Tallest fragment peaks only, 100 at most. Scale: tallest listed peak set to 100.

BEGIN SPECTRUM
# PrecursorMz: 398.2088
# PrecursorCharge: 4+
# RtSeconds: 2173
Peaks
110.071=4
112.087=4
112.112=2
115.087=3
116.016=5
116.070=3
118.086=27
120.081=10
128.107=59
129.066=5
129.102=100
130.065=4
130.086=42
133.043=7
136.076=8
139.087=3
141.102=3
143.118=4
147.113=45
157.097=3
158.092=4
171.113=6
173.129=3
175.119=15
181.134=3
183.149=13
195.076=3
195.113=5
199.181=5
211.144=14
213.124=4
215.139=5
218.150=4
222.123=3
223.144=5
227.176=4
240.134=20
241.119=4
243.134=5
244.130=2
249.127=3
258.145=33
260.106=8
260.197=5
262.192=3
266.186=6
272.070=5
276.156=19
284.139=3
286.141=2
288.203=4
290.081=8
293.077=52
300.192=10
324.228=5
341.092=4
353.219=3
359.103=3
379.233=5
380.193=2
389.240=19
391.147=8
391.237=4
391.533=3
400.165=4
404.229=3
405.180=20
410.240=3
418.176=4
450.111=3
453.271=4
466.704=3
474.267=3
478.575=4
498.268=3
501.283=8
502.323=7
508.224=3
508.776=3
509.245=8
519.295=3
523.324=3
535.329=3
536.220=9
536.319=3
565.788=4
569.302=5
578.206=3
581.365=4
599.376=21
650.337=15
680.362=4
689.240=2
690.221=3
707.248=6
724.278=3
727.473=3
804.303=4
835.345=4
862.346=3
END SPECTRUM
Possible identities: {"[+43.0058]-LKEC[+57.0215]C[+57.0215]EKPLLEK": "very likely"}
PTMs: carbamylation on the N-terminus, carbamidomethylation on C4 and carbamidomethylation on C5; Chemical formula: C67H116N18O22S2; Bond coverage: 8 of 11; Source protein: Albumin (ALB, P02768); Location: 299-310; Measured neutral mass: 1588.806 Da; Order not fixed by the main ion series: K2-C4, C5-E6
Fragment annotation: 129.10 -> a1, 130.09 -> y1-NH3, 133.04 -> imm(C(cam)), 147.11 -> y1, 157.10 -> b1, 258.15 -> y2-H2O, 276.16 -> y2, 300.19 -> y5(2+), 324.23 -> internal PLL, 389.24 -> y3, 400.17 -> internal KEC[+57.0215]-H2O, 418.18 -> internal KEC[+57.0215], 450.11 -> internal EC[+57.0215]C[+57.0215], 453.27 -> internal PLLE, 478.58 -> y11(3+), 502.32 -> y4, 508.78 -> y8(2+), 578.21 -> internal KEC[+57.0215]C[+57.0215], 581.37 -> y5-H2O, 599.38 -> y5, 727.47 -> y6

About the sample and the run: Biological source: Homo sapiens. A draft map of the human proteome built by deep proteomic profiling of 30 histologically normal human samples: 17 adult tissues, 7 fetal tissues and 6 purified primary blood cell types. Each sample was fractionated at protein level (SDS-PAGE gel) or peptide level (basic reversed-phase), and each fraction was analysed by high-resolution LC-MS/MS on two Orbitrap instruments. Conditions of this sample: clinical group: histologically normal; time: adult; material: urinary bladder; extract: SDS-PAGE gel protein fractionation; method: gel fractionation, LTQ Orbitrap Elite; fraction: 17. The enzyme used for digestion was trypsin. Fragmentation = HCD.